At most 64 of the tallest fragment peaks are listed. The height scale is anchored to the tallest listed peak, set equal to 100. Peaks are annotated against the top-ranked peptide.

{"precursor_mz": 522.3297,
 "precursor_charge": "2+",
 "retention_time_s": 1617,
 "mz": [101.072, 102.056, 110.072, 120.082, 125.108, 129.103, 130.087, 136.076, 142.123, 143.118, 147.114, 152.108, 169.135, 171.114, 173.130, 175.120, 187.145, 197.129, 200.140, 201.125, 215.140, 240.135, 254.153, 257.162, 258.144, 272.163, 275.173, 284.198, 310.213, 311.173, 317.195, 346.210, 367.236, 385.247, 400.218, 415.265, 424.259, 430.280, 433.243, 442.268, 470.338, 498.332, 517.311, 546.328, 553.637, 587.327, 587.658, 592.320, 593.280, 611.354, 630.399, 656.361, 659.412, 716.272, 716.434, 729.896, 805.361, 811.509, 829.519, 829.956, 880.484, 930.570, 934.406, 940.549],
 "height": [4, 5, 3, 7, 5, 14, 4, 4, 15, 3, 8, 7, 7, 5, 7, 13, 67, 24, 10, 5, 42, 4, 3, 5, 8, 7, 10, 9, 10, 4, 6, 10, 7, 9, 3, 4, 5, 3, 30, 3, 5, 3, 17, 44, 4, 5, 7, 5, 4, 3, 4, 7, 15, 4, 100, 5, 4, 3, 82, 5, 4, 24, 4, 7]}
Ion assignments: y(1) +K at 147.114, y(2) +Q at 275.173, y(3) +A at 346.210, y(4) +S at 433.243, y(5) +L at 546.328, y(6) +I at 659.412, y(7) +G at 716.434, y(8) +L at 829.519, y(8) 2+ at 415.265, y(9) +T at 930.570, b(2) +LT at 215.140, b(4) +LG at 385.247, b(5) +I at 498.332, y(1)-H2O at 129.103, y(1)-NH3 at 130.087, y(2)-H2O at 257.162, y(2)-NH3 at 258.144, y(8)-H2O at 811.509, b(2)-H2O at 197.129, b(3)-H2O at 310.213, b(4)-H2O at 367.236, a(2) at 187.145, a(5) at 470.338, internal LG-CO at 143.118, internal LG at 171.114, internal LS-CO at 173.130, internal LS at 201.125, internal TLG-H2O at 254.153, internal TLG at 272.163, internal LGI at 284.198, imm(Q) at 101.072
Candidate: LTLGILSAQK
Reliability: 99%
Modified residues: none; Chemical formula: C47H86N12O14; Monoisotopic mass: 1042.6386 Da; Share of listed intensity explained: 75%; Bond coverage: 9 of 9; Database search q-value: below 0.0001; Protein: HEPN (DEACI_0238, A0A8S0WDW1); Residues the ladder does not order: none
Likely also present: KMADFPDEISLAAR, charge 3, m/z 521.94; its peaks: y(1) at 175.120, y(3) at 317.195, y(4) at 430.280, y(5) at 517.311, b(5) at 593.280, y(6) at 630.399, b(7) at 805.361, b(8) at 934.406

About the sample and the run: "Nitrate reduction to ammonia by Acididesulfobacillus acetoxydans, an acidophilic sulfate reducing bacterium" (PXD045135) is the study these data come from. The sample material stems from Acididesulfobacillus acetoxydans. The sample: strain: DSM 29876; material: cells; medium: anoxic basal medium with glycerol and yeast extract; time: mid-exponential phase; treatment: nitrate as electron acceptor (20 mM nitrate). The protease here was trypsin. Instrument: Orbitrap Exploris 480 (fragmentation by HCD).